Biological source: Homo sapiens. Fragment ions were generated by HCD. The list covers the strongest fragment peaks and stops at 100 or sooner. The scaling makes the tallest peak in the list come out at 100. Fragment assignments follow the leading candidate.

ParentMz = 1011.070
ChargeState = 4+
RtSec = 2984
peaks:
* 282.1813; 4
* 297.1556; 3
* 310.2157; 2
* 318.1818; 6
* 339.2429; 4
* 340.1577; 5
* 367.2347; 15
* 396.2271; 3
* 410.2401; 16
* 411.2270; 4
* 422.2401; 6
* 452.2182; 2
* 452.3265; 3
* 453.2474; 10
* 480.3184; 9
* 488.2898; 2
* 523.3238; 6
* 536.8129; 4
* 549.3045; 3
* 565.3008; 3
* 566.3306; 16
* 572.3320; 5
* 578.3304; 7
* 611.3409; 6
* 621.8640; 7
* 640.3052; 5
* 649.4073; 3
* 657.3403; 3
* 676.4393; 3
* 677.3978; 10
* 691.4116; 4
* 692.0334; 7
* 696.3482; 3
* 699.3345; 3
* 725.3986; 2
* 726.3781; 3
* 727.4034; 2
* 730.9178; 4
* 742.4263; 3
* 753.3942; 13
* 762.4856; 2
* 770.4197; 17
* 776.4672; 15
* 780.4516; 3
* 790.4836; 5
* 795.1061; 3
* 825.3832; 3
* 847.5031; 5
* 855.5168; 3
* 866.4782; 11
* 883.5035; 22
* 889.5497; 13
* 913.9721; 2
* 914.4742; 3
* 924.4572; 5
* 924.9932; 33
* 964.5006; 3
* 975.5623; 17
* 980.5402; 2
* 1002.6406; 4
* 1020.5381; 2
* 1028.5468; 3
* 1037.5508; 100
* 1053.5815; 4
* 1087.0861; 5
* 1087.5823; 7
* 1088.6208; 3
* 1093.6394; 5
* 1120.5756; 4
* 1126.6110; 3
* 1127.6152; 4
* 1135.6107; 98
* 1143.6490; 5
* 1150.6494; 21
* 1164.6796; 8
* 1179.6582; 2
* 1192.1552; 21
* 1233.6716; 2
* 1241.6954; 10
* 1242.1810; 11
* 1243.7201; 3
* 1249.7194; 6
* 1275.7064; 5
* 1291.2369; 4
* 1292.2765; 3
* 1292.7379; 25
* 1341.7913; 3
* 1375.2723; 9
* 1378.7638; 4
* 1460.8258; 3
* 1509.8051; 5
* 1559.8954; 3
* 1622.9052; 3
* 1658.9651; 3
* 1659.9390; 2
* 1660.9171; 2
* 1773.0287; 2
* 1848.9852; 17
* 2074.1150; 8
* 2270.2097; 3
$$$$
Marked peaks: internal PLA at 282.1813, internal AQP at 297.1556, internal VLP at 310.2157, b3 at 318.1818, internal PAVV at 367.2347, internal QPAV at 396.2271, internal PLAQ at 410.2401, y3 at 411.2270, internal PVPQ at 422.2401, internal PQPE at 452.2182, internal LPQN at 453.2474, internal PAVVL at 480.3184, internal PQPEI at 565.3008, internal PQNIL at 566.3306, internal PLAQPA at 578.3304, y5 at 611.3409, b6-NH3 at 640.3052, b6 at 657.3403, y18^3 at 692.0334, y6 at 726.3781, a7 at 742.4263, b7-NH3 at 753.3942, b7 at 770.4197, y21^3 at 795.1061, a8 at 855.5168, b8-NH3 at 866.4782, b8 at 883.5035, y16^2 at 924.9932, y18-H2O^2 at 1028.5468, y18^2 at 1037.5508, y9 at 1053.5815, y19^2 at 1087.0861, y19^2 isotope at 1087.5823, b10 at 1093.6394, y20-H2O^2 at 1126.6110, y20^2 at 1135.6107, y10 at 1150.6494, b11 at 1164.6796, y21^2 at 1192.1552, y22^2 at 1241.6954, y11 at 1249.7194, b12-NH3 at 1275.7064, y23^2 at 1291.2369, b12 at 1292.7379, y25^2 at 1375.2723, y12 at 1378.7638, b14 at 1460.8258, y13 at 1509.8051, b15 at 1559.8954, y14 at 1622.9052, b16 at 1658.9651, y16 at 1848.9852, y18 at 2074.1150, y20 at 2270.2097
Putative peptide: GFLPQNILPLAQPAVVLPVPQPEIMEVPKAKDTVYTK
Certainty: confident
Mods: none
Molecular formula: C189H306N44O51S
Cleavages seen: 23 of 36
Source protein: Beta-casein (CSN2, P05814)
Residues: 75-111
Residues the ladder does not order: G1-L3, P4-N6, P9-L10, P13-A14, P20-Q21, P22-E23, K29-K31, T33-V34, Y35-K37